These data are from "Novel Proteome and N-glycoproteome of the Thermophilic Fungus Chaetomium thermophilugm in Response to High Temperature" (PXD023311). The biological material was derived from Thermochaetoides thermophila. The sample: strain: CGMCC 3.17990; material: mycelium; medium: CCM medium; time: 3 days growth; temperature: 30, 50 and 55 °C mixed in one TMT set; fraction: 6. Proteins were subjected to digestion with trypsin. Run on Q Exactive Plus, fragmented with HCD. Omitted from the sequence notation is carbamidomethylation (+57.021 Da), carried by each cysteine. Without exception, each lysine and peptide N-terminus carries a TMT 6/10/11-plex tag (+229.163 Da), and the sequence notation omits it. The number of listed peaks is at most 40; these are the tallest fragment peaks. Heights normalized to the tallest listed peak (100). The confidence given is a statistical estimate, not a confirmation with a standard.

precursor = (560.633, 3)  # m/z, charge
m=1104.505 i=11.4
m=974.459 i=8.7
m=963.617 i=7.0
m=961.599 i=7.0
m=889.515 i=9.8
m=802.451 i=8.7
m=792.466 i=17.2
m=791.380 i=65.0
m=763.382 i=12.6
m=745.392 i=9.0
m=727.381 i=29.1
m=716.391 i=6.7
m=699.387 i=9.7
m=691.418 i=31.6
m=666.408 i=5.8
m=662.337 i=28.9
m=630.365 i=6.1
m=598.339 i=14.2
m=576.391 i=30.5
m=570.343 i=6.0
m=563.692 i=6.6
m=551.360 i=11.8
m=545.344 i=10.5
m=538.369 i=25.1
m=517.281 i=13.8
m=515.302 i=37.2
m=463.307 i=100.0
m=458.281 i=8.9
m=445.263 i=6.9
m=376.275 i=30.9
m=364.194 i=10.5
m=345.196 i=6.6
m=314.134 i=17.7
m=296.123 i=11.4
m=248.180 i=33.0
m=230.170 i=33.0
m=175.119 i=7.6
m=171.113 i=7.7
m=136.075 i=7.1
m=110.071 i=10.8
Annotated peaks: 171.113 is internal LG, 230.170 is intact tag, 296.123 is internal PTD-18, 314.134 is internal PTD, 345.196 is b1, 376.275 is y1, 445.263 is y6^2+, 458.281 is b2, 463.307 is y2, 515.302 is b3, 576.391 is y3, 598.339 is b4-64, 662.337 is b4, 691.418 is y4, 727.381 is b5-64, 763.382 is a5, 791.380 is b5, 792.466 is y5, 889.515 is y6, 1104.505 is b8
Candidates, best first:
- DLGM[Oxidation]EPTDISK | 99%
Mods: oxidation on M4; Formula: C66[13C]8H124N14[15N]2O25S; Backbone bonds with an ion: 10 of 10; Precursor neutral mass: 1678.877 Da; Residues the ladder does not order: none